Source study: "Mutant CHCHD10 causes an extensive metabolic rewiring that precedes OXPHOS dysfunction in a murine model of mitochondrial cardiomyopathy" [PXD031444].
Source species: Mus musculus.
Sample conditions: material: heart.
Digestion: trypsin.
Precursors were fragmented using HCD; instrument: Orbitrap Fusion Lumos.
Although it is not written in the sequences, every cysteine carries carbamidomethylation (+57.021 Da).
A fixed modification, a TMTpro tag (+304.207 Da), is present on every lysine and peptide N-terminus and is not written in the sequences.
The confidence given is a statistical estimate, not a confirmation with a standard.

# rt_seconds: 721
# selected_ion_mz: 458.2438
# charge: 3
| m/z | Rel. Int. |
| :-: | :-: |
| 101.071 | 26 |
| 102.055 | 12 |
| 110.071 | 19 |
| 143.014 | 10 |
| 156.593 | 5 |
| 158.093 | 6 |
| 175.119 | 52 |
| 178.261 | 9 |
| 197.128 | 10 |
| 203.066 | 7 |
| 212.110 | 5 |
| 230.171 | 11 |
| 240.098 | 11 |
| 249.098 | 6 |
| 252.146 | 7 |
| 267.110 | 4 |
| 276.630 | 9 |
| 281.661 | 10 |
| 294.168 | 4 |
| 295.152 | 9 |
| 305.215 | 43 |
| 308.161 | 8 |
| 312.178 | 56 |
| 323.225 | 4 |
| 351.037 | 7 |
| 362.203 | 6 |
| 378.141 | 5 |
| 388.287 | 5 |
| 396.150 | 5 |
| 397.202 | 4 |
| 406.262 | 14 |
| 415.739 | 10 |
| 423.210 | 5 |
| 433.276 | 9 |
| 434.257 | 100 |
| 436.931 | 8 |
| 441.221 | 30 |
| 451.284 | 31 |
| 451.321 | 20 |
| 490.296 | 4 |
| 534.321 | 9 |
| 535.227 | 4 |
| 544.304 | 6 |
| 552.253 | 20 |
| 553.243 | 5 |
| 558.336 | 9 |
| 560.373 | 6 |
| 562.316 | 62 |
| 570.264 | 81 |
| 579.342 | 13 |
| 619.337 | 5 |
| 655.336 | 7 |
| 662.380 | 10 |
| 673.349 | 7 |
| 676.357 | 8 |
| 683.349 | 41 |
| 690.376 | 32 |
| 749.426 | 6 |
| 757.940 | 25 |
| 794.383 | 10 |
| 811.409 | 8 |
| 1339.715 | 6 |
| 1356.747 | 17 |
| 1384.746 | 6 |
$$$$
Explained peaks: y1 at 175.12; y2 at 312.18; y2++ at 156.59; y3 at 441.22; y4 at 570.26; y5 at 683.35; y6 at 811.41; b1 at 434.26; b2 at 562.32; b3 at 690.38; y1-NH3 at 158.09; y2-H2O at 294.17; y2-NH3 at 295.15; y3-H2O at 423.21; y3-H2O++ at 212.11; y4-H2O at 552.25; y4-NH3 at 553.24; y4-H2O++ at 276.63; y6-NH3 at 794.38; y6-H2O++ at 397.20; b2-H2O at 544.30; b3-NH3 at 673.35; a1 at 406.26; a2 at 534.32; a3 at 662.38; internal EH-H2O at 249.10; internal EH at 267.11; internal EEH-H2O at 378.14; internal EEH at 396.15; imm Q at 101.07; imm E at 102.06; imm H at 110.07; cleaved tag at 305.22
Possible sequences:
#1 EQQIEEHR (0.99)
Monoisotopic mass: 1371.7067 Da
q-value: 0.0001
Protein: Drebrin (Dbn1, Q9QXS6)
Species: Mus musculus